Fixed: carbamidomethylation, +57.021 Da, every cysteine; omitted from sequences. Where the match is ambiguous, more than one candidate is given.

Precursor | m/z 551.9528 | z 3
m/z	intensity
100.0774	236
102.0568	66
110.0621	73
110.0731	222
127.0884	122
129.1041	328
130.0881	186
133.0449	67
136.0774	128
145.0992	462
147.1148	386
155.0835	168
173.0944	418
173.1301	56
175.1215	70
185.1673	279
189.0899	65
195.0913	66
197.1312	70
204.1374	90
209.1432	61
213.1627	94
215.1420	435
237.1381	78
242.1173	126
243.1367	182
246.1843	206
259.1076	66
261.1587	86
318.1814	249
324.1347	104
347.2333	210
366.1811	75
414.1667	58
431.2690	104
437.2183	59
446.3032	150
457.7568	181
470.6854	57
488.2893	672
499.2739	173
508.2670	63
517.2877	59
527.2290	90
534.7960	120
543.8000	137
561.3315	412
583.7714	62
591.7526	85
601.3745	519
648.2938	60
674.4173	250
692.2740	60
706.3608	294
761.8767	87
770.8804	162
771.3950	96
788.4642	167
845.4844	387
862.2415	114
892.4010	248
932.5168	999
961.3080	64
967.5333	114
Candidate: LEGSYHGHDDALLVK
Reliability: confident
PTMs: none | Molecular formula: C73H112N20O24 | Theoretical neutral mass: 1652.8158 Da | Matched intensity: 26% | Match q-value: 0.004 | Order taken from the database: G3-H6, G7-A11
Peak identities: 102.06: immonium E; 110.07: immonium H; 129.10: y1-H2O+; 130.09: y1-NH3+; 136.08: immonium Y; 147.11: y1+; 215.14: a2+; 243.14: b2+; 246.18: y2+; 543.80: y10-H2O++; 591.75: b11++; 648.29: b12++; 706.36: y13++; 761.88: y14-H2O++; 770.88: y14++; 967.53: y9+
Likely interfering peptide: ATSGNIDVTVK, 2+, precursor 552.81. Ions: 173.09: b2+; 347.23: y3+; 446.30: y4+; 561.33: y5+; 674.42: y6+; 788.46: y7+; 845.48: y8+; 932.52: y9+

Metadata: Experimental condition: material: bacterial cells; medium: meat simulation medium; time: exponential growth phase. Proteins were proteolysed with trypsin. Acquisition: HCD on Q Exactive HF-X.